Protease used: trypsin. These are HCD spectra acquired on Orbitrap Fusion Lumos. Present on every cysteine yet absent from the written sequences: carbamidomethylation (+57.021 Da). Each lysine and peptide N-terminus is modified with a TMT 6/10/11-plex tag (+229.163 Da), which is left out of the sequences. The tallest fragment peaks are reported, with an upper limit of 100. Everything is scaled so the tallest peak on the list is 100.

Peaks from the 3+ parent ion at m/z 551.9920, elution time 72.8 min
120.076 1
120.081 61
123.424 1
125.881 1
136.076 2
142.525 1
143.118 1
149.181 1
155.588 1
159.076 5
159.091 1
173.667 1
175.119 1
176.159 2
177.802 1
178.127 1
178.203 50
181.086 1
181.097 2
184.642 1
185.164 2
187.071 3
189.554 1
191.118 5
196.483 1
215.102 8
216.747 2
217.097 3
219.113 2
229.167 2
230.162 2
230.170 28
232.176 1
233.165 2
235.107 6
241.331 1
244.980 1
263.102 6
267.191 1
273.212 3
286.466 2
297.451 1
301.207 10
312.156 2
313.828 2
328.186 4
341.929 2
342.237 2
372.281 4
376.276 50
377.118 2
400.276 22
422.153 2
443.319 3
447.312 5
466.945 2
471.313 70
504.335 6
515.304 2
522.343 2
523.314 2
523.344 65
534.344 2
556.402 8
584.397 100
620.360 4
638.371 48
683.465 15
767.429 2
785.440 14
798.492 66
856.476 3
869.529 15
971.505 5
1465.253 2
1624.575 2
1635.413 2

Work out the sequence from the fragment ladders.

From precursor m/z 551.9920 and charge 3+, the neutral mass comes to 1652.954 Da.

y series, read from the C-terminus, starting from water plus a proton (19.018):
y1 376.276: +357.258 = K(+229.16)
y2 523.344: +147.068 = F
y3 638.371: +115.027 = D
y4 785.440: +147.069 = F
y5 856.476: +71.036 = A
y6 971.505: +115.029 = D
Difference between MH+ and the last y ion: 682.46 = an unassigned stretch

b series, reading in from the N-terminus, initial value a proton (1.007):
b1 301.207: +300.200 = A with the terminal +229.16
b2 400.276: +99.069 = V
b3 471.313: +71.037 = A
b4 584.397: +113.084 = L/I
b5 683.465: +99.068 = V
b6 798.492: +115.027 = D
b7 869.529: +71.037 = A

The match is AVALVDAFDFK (calculated mass 1652.954 Da). Telling L from I takes more than these masses.

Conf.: high, 99%
Interpreted peaks: F immonium = 120.081, internal DA-CO = 159.076, internal DA = 187.071, internal AF-CO = 191.118, internal VD = 215.102, internal AF = 219.113, intact tag = 230.170, internal FD-CO = 235.107, internal FD = 263.102, a1 = 273.212, b1 = 301.207, internal LVD = 328.186, a2 = 372.281, y1 = 376.276, b2 = 400.276, a3 = 443.319, b3 = 471.313, y2 = 523.344, a4 = 556.402, b4 = 584.397, y3-H2O = 620.360, y3 = 638.371, b5 = 683.465, y4-H2O = 767.429, y4 = 785.440, b6 = 798.492, y5 = 856.476, b7 = 869.529, y6 = 971.505